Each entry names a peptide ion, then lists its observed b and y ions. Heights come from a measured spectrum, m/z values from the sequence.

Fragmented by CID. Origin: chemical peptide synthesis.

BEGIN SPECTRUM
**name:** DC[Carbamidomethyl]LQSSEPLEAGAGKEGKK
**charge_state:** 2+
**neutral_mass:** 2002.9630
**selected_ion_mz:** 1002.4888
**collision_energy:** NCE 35
Mass         height       Ion
332.229      0.04         y3
389.149      0.04         b3
461.272      0.04         y4
517.208      0.04         b4
589.367      0.02         y5
592.835      0.03         y12++
604.240      0.05         b5
646.388      0.10         y6
691.272      0.02         b6
700.873      0.03         y14++
717.425      0.07         y7
744.389      0.04         y15++
774.447      0.20         y8
808.418      0.04         y16++
820.314      0.05         b7
845.484      0.34         y9
865.388      0.08         b17++
917.367      0.02         b8
929.436      0.11         b18++
944.975      0.82         y18++
974.527      0.12         y10
1030.451     0.02         b9
1087.611     0.05         y11
1159.494     0.05         b10
1184.663     1.00         y12
1230.531     0.03         b11
1287.552     0.01         b12
1313.706     0.13         y13
1358.589     0.03         b13
1400.738     0.17         y14
1487.770     0.23         y15
1615.829     0.02         y16
1672.748     0.05         b16
1729.770     0.01         b17
END SPECTRUM

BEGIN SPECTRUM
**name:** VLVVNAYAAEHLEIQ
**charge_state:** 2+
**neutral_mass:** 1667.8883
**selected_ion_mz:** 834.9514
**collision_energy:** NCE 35
Mass         height       Ion
260.160      0.13         y2
312.228      0.03         b3
411.297      0.03         b4
502.287      0.02         y4
584.311      0.04         b11++
596.377      0.05         b6
639.346      0.08         y5
640.854      0.04         b12++
705.375      1.00         b13++
728.875      0.02         y13++
759.440      0.05         b7
761.917      0.77         b14++
768.389      0.11         y6
785.417      0.01         y14++
901.514      0.03         b9
910.463      0.09         y8
1030.557     0.07         b10
1073.526     0.11         y9
1144.563     0.04         y10
1167.616     0.05         b11
1258.606     0.08         y11
1280.700     0.09         b12
1357.675     0.04         y12
1409.742     0.77         b13
1456.743     0.01         y13
1522.826     0.39         b14
END SPECTRUM

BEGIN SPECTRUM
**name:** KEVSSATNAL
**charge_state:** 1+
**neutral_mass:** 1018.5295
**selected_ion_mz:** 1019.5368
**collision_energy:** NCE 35
Mass         height       Ion
357.213      0.04         b3
444.245      0.08         b4
489.267      0.02         y5
531.277      0.06         b5
576.299      0.01         y6
602.314      0.22         b6
663.331      0.06         y7
703.362      0.23         b7
762.399      0.06         y8
817.405      0.33         b8
888.442      1.00         b9
891.442      0.03         y9
END SPECTRUM

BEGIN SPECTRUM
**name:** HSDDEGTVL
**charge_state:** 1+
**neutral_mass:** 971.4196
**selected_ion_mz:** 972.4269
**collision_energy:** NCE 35
Mass         height       Ion
340.125      0.03         b3
455.152      0.13         b4
518.282      0.02         y5
584.195      0.16         b5
633.309      0.03         y6
641.216      0.05         b6
742.264      0.21         b7
748.336      0.02         y7
835.368      0.01         y8
841.332      1.00         b8
END SPECTRUM

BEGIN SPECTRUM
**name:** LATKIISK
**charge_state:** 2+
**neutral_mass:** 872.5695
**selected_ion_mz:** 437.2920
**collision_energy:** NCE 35
Mass         height       Ion
147.113      0.09         y1
185.128      0.25         b2
234.145      0.16         y2
286.176      0.05         b3
345.231      0.62         y6++
347.229      0.13         y3
364.239      0.04         b7++
380.750      0.64         y7++
414.271      0.07         b4
460.313      0.24         y4
527.355      0.11         b5
588.408      0.18         y5
640.439      0.20         b6
689.456      1.00         y6
727.471      0.16         b7
760.493      0.16         y7
END SPECTRUM

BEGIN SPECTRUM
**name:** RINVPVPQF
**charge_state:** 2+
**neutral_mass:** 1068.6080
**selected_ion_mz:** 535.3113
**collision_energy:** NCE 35
Mass         height       Ion
166.086      0.03         y1
270.192      0.02         b2
294.145      0.02         y2
388.742      0.01         b7++
391.198      0.93         y3
452.772      0.12         b8++
483.304      0.22         b4
490.266      0.01         y4
587.319      0.18         y5
679.425      1.00         b6
776.478      0.01         b7
904.536      0.09         b8
END SPECTRUM

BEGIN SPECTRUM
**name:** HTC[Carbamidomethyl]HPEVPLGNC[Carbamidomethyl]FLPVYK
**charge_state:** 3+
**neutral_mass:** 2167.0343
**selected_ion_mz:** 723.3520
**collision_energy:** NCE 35
Mass         height       Ion
239.114      0.01         b2
268.605      0.02         b4++
310.176      0.05         y2
381.653      0.20         b6++
399.145      0.02         b3
409.245      0.02         y3
431.187      0.27         b7++
463.744      0.02         y7++
479.714      0.13         b8++
506.297      0.39         y4
520.765      0.02         y8++
536.203      0.37         b4
549.276      0.02         y9++
564.766      0.03         b10++
605.818      0.01         y10++
619.381      0.11         y5
621.788      0.05         b11++
633.256      0.01         b5
654.344      1.00         y11++
701.803      0.21         b12++
703.879      0.24         y12++
762.299      0.11         b6
766.450      0.21         y6
768.400      0.01         y13++
775.337      0.13         b13++
816.926      0.21         y14++
831.879      0.47         b14++
861.367      0.70         b7
880.406      0.03         b15++
885.456      0.02         y15++
926.480      0.11         y7
929.940      0.15         b16++
965.471      0.06         y16++
1011.472     0.13         b17++
1015.995     0.10         y17++
1040.523     0.11         y8
1071.504     0.04         b9
1097.545     0.22         y9
1128.526     0.04         b10
1210.629     0.05         y10
1242.568     0.02         b11
1307.682     0.28         y11
1406.750     0.03         y12
END SPECTRUM

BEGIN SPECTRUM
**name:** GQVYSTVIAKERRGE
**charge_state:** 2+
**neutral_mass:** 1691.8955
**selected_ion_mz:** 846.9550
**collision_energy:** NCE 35
Mass         height       Ion
285.156      0.11         b3
361.183      0.22         y3
423.233      0.03         y7++
448.219      0.06         b4
479.775      0.06         y8++
517.284      0.89         y4
529.309      0.17         y9++
535.251      0.06         b5
579.833      0.17         y10++
623.349      0.17         y11++
636.299      0.06         b6
646.327      0.11         y5
666.867      0.08         b12++
704.881      0.31         y12++
735.367      0.14         b7
744.918      0.56         b13++
754.415      0.31         y13++
773.428      1.00         b14++
774.422      0.64         y6
818.444      0.06         y14++
919.488      0.11         b9
958.543      0.17         y8
1047.583     0.06         b10
1057.611     0.06         y9
1158.659     0.33         y10
1176.626     0.81         b11
1245.691     0.08         y11
1332.727     0.11         b12
1408.754     0.03         y12
END SPECTRUM

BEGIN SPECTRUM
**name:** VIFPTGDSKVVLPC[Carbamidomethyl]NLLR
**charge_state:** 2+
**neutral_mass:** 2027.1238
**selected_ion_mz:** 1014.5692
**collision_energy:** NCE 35
Mass         height       Ion
515.330      0.01         y4
558.329      0.02         b5
615.350      0.02         b6
649.884      0.02         y11++
675.361      0.02         y5
730.377      0.05         b7
735.909      0.02         y13++
757.408      0.01         b14++
772.413      0.85         y6
786.432      0.03         y14++
814.429      0.02         b15++
817.409      0.05         b8
834.959      1.00         y15++
870.971      0.01         b16++
885.497      0.43         y7
908.493      0.78         y16++
927.513      0.01         b17++
945.504      0.04         b9
965.035      0.03         y17++
984.566      0.39         y8
1044.572     0.24         b10
1083.634     0.22         y9
1143.641     0.15         b11
1211.729     0.09         y10
1256.725     0.23         b12
1298.761     0.28         y11
1413.788     0.05         y12
1470.810     0.04         y13
1571.857     0.02         y14
1668.910     0.10         y15
END SPECTRUM

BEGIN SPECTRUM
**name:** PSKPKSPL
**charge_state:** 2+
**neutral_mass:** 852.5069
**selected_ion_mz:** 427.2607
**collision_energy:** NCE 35
Mass         height       Ion
132.102      0.01         y1
185.092      0.22         b2
229.155      0.61         y2
269.671      0.02         b5++
313.187      0.38         b3
316.187      0.27         y3
335.218      0.14         y6++
361.713      0.35         b7++
378.734      0.15         y7++
410.240      0.06         b4
444.282      0.02         y4
538.335      0.35         b5
541.334      1.00         y5
625.367      0.26         b6
669.429      0.32         y6
722.420      0.01         b7
756.461      0.29         y7
END SPECTRUM